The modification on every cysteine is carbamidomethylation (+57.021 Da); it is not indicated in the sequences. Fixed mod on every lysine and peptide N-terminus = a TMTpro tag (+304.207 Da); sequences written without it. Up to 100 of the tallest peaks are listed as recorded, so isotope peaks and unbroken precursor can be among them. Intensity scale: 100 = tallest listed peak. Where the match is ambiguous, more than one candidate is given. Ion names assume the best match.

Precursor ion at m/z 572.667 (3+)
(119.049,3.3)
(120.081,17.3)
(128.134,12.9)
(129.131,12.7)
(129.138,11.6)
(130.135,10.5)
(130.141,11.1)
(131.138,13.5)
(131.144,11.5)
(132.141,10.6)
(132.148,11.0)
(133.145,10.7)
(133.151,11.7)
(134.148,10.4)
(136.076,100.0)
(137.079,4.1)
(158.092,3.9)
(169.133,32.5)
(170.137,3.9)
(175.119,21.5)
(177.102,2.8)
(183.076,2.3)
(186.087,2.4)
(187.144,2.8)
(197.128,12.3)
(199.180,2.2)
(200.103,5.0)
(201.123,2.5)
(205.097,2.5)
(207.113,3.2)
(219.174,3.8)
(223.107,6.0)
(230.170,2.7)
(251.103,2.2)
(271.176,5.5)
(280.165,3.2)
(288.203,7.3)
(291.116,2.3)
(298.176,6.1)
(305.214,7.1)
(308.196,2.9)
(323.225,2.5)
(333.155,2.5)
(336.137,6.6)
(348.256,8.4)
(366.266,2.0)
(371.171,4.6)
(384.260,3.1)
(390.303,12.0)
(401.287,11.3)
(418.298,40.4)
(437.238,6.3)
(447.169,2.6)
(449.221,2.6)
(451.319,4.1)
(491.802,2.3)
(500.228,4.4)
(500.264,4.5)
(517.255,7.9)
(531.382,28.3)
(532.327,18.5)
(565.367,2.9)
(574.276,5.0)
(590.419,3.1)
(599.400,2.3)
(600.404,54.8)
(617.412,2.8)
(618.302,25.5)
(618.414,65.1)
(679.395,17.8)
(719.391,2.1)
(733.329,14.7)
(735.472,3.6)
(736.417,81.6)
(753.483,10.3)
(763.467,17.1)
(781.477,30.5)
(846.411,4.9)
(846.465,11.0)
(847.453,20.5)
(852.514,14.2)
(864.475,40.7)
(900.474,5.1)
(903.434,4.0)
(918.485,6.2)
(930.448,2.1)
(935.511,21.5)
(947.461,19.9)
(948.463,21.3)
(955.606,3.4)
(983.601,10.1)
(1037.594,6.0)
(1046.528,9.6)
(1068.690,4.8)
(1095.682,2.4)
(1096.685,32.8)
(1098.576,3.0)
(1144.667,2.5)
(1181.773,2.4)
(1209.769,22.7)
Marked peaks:
175.119: y1+
288.203: y2+
401.287: y3+
532.327: y4+
679.395: y5+
736.417: y6+
864.475: y7+
935.511: y8+
1098.576: y9+
418.298: b1+
531.382: b2+
618.414: b3+
781.477: b4+
852.514: b5+
1037.594: b7+
158.092: y1-NH3+
271.176: y2-NH3+
384.260: y3-NH3+
719.391: y6-NH3+
847.453: y7-NH3+
918.485: y8-NH3+
600.404: b3-H2O+
763.467: b4-H2O+
390.303: a1+
590.419: a3+
753.483: a4+
177.102: internal GF-CO
186.087: internal QG
200.103: internal AQ
201.123: internal IS
205.097: internal GF
223.107: internal SY-CO
251.103: internal SY
333.155: internal QGF
336.137: internal GFM
449.221: internal GFML
120.081: F immonium
136.076: Y immonium
305.214: cleaved tag
128.134: reporter
129.131: reporter
129.138: reporter
130.135: reporter
130.141: reporter
131.138: reporter
131.144: reporter
132.141: reporter
132.148: reporter
133.145: reporter
133.151: reporter
134.148: reporter
137.079: Y immonium isotope
Leading candidate: IISYAQGFMLLR
Confidence in the match: 99%
PTMs: only the fixed ones
Monoisotopic mass: 1714.9765 Da
Explained intensity: 71%
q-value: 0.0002

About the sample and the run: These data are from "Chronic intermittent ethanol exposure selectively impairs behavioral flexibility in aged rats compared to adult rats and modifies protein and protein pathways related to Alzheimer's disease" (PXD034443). The biological material was derived from Rattus norvegicus. Sample details: material: hippocampus; time: aged (70 weeks old at start); tmt mix: ethanol gavage and water gavage rats; fraction: 17. Peptides were generated by digestion with trypsin. The measurements were made on Q Exactive HF.